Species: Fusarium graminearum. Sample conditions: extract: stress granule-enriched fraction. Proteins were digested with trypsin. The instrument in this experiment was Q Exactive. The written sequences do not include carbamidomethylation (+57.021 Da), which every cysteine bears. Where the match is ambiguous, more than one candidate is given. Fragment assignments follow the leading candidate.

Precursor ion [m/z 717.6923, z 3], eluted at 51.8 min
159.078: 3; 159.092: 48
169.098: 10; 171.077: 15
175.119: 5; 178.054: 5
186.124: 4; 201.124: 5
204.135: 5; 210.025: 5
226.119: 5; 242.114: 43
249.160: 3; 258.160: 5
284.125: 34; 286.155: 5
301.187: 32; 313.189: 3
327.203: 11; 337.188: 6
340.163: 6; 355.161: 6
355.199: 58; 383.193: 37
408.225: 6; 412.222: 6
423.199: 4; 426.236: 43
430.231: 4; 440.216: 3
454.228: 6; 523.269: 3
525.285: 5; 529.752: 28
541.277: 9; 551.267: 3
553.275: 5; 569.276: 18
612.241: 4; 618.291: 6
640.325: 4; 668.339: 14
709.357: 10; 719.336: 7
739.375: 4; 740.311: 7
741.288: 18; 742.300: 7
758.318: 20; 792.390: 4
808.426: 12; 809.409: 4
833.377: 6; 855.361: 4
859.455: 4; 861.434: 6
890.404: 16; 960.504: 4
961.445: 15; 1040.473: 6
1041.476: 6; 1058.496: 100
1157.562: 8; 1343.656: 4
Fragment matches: 159.078 = int(TG); 159.092 = Imm-W; 169.098 = int(AP); 171.077 = b2; 186.124 = y2-H2O; 204.135 = y2; 226.119 = int(PAG); 242.114 = b3; 258.160 = int(VW-CO); 284.125 = int(PAD); 286.155 = int(VW); 301.187 = y3; 313.189 = int(GALA); 327.203 = a4; 337.188 = b4-H2O; 340.163 = int(PAGN); 355.161 = int(APAD); 355.199 = b4; 383.193 = int(PADV); 408.225 = b5-H2O; 412.222 = y4-H2O; 426.236 = b5; 430.231 = y4; 529.752 = y11^2; 569.276 = int(PADVW); 618.291 = y6; 668.339 = int(PADVWV); 709.357 = b8; 719.336 = y7; 808.426 = b9; 833.377 = y8; 890.404 = y9; 961.445 = y10; 1040.473 = y11-H2O; 1041.476 = y11-NH3; 1058.496 = y11; 1157.562 = y12; 1343.656 = y13
Proposed peptides:
1) (+42.01)-AGALAPADVWVPAGNTGMEPGK (90%)
Mods: acetylation on the N-terminus | Formula: C95H147N25O30S | Error: +3.9 ppm | Bond coverage: 16 of 21 | Taxon: Gibberella zeae | Residues the ladder does not order: A1-G2, P6-D8, G17-M18, G21-K22